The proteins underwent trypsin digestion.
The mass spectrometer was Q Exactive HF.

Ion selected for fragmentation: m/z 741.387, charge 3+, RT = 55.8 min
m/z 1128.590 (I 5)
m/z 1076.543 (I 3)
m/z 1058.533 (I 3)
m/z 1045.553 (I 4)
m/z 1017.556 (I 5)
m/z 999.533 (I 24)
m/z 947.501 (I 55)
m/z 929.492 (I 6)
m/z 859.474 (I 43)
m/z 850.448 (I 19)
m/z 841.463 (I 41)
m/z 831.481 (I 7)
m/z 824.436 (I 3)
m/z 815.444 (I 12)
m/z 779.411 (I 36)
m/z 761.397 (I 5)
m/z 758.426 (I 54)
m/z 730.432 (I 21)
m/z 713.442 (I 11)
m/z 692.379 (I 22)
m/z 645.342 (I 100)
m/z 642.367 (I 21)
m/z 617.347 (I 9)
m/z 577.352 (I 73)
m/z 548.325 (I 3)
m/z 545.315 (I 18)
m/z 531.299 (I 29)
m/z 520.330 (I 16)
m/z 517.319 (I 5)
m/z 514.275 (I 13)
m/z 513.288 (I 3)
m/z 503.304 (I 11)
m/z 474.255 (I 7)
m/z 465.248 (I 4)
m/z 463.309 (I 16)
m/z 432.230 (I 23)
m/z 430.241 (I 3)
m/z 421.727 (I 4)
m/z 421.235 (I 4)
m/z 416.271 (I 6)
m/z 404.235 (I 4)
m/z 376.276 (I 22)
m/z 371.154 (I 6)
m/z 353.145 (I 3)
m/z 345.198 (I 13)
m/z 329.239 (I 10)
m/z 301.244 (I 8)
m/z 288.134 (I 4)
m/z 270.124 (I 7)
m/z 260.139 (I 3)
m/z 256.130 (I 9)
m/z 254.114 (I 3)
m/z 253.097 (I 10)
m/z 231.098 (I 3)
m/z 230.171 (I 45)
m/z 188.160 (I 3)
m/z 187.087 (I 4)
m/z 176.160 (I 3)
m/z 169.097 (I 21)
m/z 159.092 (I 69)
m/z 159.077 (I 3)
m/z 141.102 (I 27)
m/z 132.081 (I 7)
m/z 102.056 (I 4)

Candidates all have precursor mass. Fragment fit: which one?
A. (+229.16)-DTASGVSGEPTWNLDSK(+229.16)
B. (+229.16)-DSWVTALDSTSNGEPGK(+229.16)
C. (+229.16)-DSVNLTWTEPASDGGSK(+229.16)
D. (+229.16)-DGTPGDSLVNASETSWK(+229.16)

C.

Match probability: 99%
What each peak is: Imm-E at 102.056, internal-PA-CO at 141.102, internal-AS at 159.077, Imm-W at 159.092, internal-PA at 169.097, tag ion at 230.171, internal-TE at 231.098, internal-PAS at 256.130, internal-TW-CO at 260.139, internal-TW-H2O at 270.124, internal-TW at 288.134, b(1) at 345.198, internal-PASD at 371.154, y(1) at 376.276, a(2) at 404.235, b(2) at 432.230, y(2) at 463.309, y(8)-H2O²⁺ at 465.248, y(8)²⁺ at 474.255, a(3) at 503.304, b(3)-H2O at 513.288, y(3) at 520.330, b(3) at 531.299, y(4) at 577.352, a(4) at 617.347, b(4) at 645.342, y(5) at 692.379, a(5) at 730.432, b(5) at 758.426, y(6)-H2O at 761.397, y(6) at 779.411, a(6) at 831.481, b(6)-H2O at 841.463, y(7) at 850.448, b(6) at 859.474, y(8)-H2O at 929.492, y(8) at 947.501, a(7) at 1017.556, b(7) at 1045.553, y(9)-H2O at 1058.533, y(9) at 1076.543, b(8)-H2O at 1128.590